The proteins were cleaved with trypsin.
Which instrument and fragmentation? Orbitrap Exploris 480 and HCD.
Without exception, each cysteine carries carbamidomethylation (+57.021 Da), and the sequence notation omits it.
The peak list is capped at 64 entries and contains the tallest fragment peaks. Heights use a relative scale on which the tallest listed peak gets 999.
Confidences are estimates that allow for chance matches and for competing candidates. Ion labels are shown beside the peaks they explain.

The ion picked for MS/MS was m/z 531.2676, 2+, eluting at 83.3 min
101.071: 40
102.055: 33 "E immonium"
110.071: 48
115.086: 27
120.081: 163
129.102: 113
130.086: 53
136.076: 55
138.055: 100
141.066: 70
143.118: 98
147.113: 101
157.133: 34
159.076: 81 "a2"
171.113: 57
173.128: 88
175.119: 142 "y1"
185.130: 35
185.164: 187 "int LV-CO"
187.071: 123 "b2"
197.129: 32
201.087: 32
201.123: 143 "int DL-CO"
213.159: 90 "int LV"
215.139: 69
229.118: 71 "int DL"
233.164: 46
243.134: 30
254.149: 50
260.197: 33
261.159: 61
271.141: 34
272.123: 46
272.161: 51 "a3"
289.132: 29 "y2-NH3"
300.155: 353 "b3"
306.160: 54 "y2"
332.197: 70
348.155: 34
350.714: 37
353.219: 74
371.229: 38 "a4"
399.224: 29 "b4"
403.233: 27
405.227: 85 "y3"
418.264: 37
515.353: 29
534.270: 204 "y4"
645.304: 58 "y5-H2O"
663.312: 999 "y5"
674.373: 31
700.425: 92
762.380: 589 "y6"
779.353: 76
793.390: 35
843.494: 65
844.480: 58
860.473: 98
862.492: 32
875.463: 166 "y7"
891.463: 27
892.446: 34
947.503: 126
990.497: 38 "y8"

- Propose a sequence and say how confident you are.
  ADLVEEVMR
Estimated confidence: 99%

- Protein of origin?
  Phenylalanine--tRNA ligase beta subunit (pheT, Q1MMP2, Rhizobium johnstonii), residues 458 to 466; it is shared, with other genes numbering 1.

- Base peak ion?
  m/z 663.312 is assigned as y5, that is, the last 5 residues (EEVMR), charge 1+.

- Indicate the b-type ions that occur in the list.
  b2, b3 and b4.